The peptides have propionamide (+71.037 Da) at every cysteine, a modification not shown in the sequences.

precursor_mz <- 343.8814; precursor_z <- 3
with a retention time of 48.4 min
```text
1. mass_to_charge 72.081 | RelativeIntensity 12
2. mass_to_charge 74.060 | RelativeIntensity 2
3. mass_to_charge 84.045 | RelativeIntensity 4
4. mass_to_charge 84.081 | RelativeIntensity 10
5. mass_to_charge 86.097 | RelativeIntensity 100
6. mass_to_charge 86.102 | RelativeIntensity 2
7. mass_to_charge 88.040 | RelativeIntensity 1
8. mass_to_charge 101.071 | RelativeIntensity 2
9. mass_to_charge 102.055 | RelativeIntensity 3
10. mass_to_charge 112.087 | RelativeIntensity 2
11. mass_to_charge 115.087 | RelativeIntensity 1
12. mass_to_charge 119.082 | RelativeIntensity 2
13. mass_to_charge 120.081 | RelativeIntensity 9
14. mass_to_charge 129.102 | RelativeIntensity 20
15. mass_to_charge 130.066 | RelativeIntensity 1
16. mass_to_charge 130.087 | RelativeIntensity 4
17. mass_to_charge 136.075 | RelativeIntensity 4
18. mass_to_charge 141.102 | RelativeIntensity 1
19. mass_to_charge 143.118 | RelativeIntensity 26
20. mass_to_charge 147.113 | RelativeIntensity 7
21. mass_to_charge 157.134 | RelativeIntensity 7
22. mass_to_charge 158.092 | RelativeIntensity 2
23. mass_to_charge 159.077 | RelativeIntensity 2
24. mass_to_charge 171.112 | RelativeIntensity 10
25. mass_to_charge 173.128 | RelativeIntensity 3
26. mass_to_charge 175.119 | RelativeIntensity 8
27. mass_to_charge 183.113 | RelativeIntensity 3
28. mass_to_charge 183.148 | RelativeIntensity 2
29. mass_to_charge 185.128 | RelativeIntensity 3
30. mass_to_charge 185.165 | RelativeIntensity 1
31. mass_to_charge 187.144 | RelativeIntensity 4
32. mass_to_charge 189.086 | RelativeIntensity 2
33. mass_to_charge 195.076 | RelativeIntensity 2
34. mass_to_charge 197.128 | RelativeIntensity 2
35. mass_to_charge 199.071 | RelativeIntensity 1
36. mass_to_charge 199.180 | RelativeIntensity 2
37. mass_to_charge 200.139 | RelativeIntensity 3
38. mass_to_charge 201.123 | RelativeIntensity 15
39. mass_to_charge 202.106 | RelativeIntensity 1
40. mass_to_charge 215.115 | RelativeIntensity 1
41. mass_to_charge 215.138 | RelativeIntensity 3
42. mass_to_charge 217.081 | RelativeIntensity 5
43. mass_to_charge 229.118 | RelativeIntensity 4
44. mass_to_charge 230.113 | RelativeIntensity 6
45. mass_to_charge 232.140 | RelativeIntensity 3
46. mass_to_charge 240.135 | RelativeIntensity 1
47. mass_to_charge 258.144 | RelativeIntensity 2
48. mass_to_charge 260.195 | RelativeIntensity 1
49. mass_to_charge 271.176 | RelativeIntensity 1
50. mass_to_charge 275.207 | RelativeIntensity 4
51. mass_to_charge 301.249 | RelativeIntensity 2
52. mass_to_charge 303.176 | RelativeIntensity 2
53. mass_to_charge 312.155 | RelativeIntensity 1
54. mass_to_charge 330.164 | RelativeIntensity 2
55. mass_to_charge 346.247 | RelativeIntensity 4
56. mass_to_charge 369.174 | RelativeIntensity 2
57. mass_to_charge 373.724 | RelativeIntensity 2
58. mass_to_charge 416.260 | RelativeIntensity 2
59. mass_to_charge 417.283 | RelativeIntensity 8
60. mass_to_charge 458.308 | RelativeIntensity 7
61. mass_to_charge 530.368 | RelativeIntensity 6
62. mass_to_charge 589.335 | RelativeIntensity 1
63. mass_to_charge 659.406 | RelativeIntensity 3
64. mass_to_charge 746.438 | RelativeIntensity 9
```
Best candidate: LGLSELAAKK, very high
Mods: none | Intensity explained: 74% | Cleavages seen: 8 of 9 | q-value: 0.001 | From protein: Uncharacterized protein (PANT1444_LOCUS19509, A0A7S0I1X1) | Order not fixed by the main ion series: L1-G2
Matched peaks:
74.060: y1 2+
84.045: imm(E-H2O)
84.081: imm(K-NH3)
86.097: imm(L/I)
102.055: imm(E)
129.102: y1-H2O
130.087: y1-NH3
143.118: a2
147.113: y1
157.134: internal LA-CO
171.112: b2
173.128: internal LS-CO
183.113: internal LS-H2O
185.128: internal LA
189.086: internal SE-CO
199.071: internal SE-H2O
200.139: internal AK
201.123: internal LS
217.081: internal SE
240.135: internal GLS-H2O
258.144: internal GLS
271.176: internal AAK
275.207: y2
312.155: internal LSE-H2O
330.164: internal LSE
346.247: y3
373.724: y7 2+
417.283: y4
530.368: y5
659.406: y6
746.438: y7

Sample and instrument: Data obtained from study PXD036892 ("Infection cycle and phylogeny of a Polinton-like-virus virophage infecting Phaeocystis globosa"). The study isolates and characterises a virophage (PgVV-14T) that co-infects the alga Phaeocystis globosa together with the giant virus PgV-14T. Proteomics was done on purified viral particles, a virophage-only lysate, and infected versus control cells at early, middle and late infection (4, 6 and 8 h). Experimental condition: method: Q Exactive HF. Proteins were subjected to digestion with trypsin. Fragmentation used: HCD.